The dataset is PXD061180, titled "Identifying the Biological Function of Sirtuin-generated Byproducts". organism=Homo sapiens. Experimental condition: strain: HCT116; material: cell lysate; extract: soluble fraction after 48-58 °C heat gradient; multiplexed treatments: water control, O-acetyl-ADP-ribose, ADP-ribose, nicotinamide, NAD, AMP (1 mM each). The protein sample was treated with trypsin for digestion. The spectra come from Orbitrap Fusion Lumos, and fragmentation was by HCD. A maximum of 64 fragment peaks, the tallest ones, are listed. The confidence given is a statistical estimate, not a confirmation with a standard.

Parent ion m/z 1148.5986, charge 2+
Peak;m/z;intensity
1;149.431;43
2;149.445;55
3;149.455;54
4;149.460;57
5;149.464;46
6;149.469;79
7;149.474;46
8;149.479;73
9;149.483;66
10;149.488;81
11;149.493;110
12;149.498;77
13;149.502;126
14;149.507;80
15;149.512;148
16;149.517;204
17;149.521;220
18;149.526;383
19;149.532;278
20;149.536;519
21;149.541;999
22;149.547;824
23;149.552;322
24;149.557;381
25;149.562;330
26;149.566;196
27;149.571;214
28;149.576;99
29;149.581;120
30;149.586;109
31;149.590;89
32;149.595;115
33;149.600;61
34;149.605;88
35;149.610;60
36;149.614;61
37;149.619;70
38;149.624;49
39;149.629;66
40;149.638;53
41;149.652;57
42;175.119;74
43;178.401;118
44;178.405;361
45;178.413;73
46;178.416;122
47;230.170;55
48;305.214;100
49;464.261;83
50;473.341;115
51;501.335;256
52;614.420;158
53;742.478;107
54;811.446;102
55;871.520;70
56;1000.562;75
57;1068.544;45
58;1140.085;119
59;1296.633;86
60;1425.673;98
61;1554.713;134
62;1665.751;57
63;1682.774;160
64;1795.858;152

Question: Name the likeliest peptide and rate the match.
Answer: [TMTpro]-PVLQEENNQESFIAFAR 99%

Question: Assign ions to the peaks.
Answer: 175.119 y1, 464.261 y4, 811.446 y7, 1068.544 y9, 1296.633 y11, 1425.673 y12, 1554.713 y13, 1682.774 y14, 1795.858 y15, 501.335 b2, 614.420 b3, 742.478 b4, 871.520 b5, 1000.562 b6, 1665.751 y14-NH3, 473.341 a2, 1140.085 p-NH3++, 305.214 tag ion

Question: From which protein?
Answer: Elongation factor-like GTPase 1 (EFL1, Q7Z2Z2), residues 494 to 510.

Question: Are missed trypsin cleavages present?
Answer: Count: 0.